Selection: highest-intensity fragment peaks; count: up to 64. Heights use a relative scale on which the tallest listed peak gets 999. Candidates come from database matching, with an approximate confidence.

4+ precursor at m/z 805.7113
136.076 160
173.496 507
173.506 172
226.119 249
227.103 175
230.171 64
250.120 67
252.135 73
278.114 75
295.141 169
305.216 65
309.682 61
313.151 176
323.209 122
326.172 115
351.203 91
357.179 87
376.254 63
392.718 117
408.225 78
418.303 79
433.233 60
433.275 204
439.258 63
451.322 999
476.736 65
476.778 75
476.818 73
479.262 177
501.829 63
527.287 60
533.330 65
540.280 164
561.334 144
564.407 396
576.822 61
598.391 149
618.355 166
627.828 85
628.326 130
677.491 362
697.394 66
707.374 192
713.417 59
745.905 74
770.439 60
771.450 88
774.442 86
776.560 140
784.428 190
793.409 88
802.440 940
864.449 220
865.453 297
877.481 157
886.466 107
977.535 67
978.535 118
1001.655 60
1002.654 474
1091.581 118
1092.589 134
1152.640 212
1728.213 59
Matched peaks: 451.32: y1 | 564.41: y2 | 677.49: y3 | 776.56: y4 | 1002.65: y6 | 501.83: y6 2+ | 433.28: b1 | 561.33: b2 | 618.36: b3 | 802.44: b5 | 1152.64: b9 | 697.39: b4-H2O | 784.43: b5-H2O | 978.54: b7-H2O | 774.44: a5 | 226.12: internal PQ | 227.10: internal PE | 252.14: internal PPG | 295.14: internal PQS-H2O | 313.15: internal PQS | 326.17: internal PEV | 351.20: internal PPGV | 357.18: internal QLD | 439.26: internal PEVL | 479.26: internal PPGVQ | 540.28: internal PQSLN | 305.22: cleaved tag
Rank 1: [TMTpro]-QQGPSPPGVQLDVAPQSLNPEVLLK[TMTpro], 90%
Modifications: a TMTpro tag on the N-terminus and a TMTpro tag on K25 | Precursor error: +0.0 ppm | Bonds covered: 10 of 24 | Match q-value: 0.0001 | Taxon: Mus musculus | Observed mass: 3218.816 Da | Order not fixed by the main ion series: P4-S5, P6-V9, Q10-N19, P20-E21

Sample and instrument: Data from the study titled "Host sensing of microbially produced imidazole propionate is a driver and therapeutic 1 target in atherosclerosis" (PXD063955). Sample species: Mus musculus. enzyme=trypsin. Run on Orbitrap Fusion, fragmented with HCD.